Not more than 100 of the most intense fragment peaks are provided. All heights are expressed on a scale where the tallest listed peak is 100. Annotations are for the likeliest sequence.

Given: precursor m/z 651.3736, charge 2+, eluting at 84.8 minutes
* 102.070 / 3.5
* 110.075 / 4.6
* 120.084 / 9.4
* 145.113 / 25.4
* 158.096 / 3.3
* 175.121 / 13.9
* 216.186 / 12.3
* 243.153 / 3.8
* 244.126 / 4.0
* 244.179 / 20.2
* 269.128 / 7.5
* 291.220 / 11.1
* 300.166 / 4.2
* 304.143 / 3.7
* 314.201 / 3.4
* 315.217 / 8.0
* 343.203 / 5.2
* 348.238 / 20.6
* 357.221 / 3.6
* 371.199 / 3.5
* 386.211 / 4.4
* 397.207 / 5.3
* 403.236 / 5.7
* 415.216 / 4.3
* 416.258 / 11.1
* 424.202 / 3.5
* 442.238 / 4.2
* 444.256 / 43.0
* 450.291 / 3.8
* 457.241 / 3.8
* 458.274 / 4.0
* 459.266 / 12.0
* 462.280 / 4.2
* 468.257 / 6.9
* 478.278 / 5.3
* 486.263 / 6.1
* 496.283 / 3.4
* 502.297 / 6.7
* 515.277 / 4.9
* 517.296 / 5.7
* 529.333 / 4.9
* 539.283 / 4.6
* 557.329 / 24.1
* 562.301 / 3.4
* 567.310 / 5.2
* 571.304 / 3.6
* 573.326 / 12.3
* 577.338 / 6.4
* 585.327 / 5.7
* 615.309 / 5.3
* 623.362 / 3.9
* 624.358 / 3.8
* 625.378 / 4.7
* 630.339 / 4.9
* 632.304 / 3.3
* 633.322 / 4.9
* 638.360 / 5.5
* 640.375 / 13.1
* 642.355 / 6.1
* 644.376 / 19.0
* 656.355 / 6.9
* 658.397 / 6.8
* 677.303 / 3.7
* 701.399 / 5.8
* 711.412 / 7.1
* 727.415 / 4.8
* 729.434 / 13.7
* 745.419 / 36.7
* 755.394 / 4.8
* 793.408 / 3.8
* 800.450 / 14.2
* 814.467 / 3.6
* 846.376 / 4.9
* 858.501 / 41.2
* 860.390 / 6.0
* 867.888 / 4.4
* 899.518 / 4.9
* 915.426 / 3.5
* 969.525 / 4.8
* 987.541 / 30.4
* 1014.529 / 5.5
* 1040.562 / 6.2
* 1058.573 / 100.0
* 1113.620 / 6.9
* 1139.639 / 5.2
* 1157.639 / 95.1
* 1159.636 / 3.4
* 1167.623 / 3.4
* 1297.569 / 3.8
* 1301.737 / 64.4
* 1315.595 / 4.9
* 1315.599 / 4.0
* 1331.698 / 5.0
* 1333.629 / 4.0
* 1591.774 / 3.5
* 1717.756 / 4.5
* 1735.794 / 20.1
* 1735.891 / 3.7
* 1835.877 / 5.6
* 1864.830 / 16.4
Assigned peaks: 175.121 = y1, 403.236 = y3, 502.297 = y4, 573.326 = y5, 644.376 = y6, 745.419 = y7, 858.501 = y8, 987.541 = y9, 1058.573 = y10, 244.179 = b1, 315.217 = b2, 444.256 = b3, 658.397 = b5, 729.434 = b6, 800.450 = b7, 899.518 = b8, 727.415 = y7-H2O, 969.525 = y9-H2O, 1040.562 = y10-H2O, 640.375 = b5-H2O, 711.412 = b6-H2O, 216.186 = a1, 416.258 = a3, 415.216 = int. AELT
Candidate peptides:
1. (+144.10)-VAELTAAVVER (prob. 99%)
Error: -11.2 ppm | Matched intensity: 42% | Bond coverage: 9 of 10 | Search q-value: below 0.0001 | Source protein: Glutamine--fructose-6-phosphate aminotransferase [isomerizing] (glmS, B7JB81) | Protein positions: 52-62 | Precursor neutral mass: 1300.733 Da | Residues the ladder does not order: V9-E10

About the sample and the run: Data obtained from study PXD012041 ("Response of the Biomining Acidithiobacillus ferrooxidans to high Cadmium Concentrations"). The biological material was derived from Acidithiobacillus ferrooxidans ATCC 53993. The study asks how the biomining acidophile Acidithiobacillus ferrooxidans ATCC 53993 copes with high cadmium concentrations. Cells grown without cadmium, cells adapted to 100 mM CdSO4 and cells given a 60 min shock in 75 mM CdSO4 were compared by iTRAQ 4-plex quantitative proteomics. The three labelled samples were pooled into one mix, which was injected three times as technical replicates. Conditions of this sample: strain: ATCC 53993; material: cells; itraq mix: control (114), adapted to 100 mM CdSO4 (115), 60 min shock in 75 mM CdSO4 (116). Peptides were produced with trypsin as the protease. Which instrument? TripleTOF 5600.